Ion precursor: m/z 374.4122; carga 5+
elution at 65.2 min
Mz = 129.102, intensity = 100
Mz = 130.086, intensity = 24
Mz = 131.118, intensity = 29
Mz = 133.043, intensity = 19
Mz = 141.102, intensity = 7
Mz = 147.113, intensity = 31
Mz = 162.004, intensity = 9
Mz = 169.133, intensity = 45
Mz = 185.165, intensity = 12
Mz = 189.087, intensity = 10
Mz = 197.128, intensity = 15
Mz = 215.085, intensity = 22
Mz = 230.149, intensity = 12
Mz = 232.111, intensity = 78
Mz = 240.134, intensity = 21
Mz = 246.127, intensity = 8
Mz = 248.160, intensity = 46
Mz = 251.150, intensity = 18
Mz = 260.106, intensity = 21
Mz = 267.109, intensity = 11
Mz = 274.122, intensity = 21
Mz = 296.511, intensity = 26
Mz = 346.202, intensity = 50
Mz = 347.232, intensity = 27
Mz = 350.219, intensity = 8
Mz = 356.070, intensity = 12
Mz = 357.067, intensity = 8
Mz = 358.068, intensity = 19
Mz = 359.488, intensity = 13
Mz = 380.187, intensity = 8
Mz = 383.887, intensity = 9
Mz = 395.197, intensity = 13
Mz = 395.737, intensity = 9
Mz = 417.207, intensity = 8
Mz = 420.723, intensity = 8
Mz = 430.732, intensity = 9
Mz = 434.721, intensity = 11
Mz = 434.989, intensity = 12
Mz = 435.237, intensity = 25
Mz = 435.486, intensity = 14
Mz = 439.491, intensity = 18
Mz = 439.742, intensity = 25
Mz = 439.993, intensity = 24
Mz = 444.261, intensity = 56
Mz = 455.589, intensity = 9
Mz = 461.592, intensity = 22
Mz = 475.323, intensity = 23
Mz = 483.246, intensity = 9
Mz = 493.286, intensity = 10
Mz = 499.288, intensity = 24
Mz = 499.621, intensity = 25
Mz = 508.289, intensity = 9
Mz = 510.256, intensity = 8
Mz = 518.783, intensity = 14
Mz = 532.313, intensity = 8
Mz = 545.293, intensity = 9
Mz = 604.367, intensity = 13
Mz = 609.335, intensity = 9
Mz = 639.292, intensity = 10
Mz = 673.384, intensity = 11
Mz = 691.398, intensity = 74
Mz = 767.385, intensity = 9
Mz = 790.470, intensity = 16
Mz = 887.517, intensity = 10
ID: LC[Carbamidomethyl]VLHEKTPVSEKVTK [confident, 99%]
Formula: C82H142N22O25S | Mass error: +0.5 ppm | Intensity explained: 52% | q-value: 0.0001 | Protein's organism: Bos taurus
Identified fragments:
129.102 y1-H2O
130.086 y1-NH3
133.043 imm. C(cam)
147.113 y1
230.149 y2-H2O
246.127 a2
248.160 y2
274.122 b2
296.511 y8+++
346.202 y6++
347.232 y3
350.219 int(VLH)
395.737 y7++
444.261 y8++
461.592 y12+++
475.323 y4
499.288 y13+++
499.621 y13+++ isotope
508.289 int(LHEK)
532.313 y14+++
604.367 y5
673.384 y6-H2O
691.398 y6
790.470 y7
887.517 y8

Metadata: Organisms in this study: Homo sapiens and Mus musculus. Digestion: trypsin. The experiment used Q Exactive as its mass spectrometer.